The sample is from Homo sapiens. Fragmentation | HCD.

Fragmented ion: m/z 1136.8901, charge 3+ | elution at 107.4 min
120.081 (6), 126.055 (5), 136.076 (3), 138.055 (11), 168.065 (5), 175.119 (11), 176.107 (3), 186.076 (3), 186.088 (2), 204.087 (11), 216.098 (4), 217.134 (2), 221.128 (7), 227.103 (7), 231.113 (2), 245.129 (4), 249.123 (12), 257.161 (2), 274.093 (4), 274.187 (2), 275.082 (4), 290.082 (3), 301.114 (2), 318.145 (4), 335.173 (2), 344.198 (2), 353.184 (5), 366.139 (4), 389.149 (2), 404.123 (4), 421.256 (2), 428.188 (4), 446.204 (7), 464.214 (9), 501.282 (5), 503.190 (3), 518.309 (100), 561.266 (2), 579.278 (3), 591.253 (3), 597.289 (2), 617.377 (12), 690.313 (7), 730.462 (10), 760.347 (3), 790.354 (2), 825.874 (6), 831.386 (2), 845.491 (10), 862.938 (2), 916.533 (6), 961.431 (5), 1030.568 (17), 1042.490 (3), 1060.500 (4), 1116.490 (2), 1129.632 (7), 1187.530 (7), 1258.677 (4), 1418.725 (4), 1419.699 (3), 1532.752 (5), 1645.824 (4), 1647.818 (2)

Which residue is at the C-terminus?
R, arginine.

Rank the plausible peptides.
FTSQPEPSSVYAGNNAILNC[Carbamidomethyl]EVNADLVPFVR
Match probability: 99%

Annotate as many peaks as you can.
y4 at 518.309 | y9 at 1030.568 | y5 at 617.377 | b2 at 249.123 | y1 at 175.119 | y7 at 845.491 | y6 at 730.462 | b4 at 464.214 | b4-H2O at 446.204 | y10 at 1129.632 | a2 at 221.128 | b6 at 690.313 | internal PE at 227.103 | imm F at 120.081 | y8 at 916.533 | y13 at 1532.752 | y4-NH3 at 501.282 | b9 at 961.431 | y14 at 1645.824 | y12 at 1418.725 | internal SQ at 216.098 | internal NC[Carbamidomethyl] at 275.082 | b3-H2O at 318.145 | y11 at 1258.677 | internal NC[Carbamidomethyl]E at 404.123 | internal PF at 245.129 | b10 at 1060.500 | internal NC[Carbamidomethyl]EV at 503.190 | internal C[Carbamidomethyl]E at 290.082 | imm Y at 136.076 | b10-H2O at 1042.490 | y2 at 274.187 | internal NA at 186.088 | internal C[Carbamidomethyl]EV at 389.149 | internal PF-CO at 217.134 | y2-NH3 at 257.161 | internal NAD at 301.114 | b2-H2O at 231.113 | internal VPF at 344.198 | internal PEPSSV at 597.289 | b5 at 561.266 | y3 at 421.256

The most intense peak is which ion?
The ion y4 gives the peak at m/z 518.309; it corresponds to the last 4 residues (PFVR), charge 1+.

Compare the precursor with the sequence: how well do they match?
Expected m/z 1136.8891; deviation +0.8 ppm.

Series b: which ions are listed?
b2, b4, b5, b6, b9 and b10.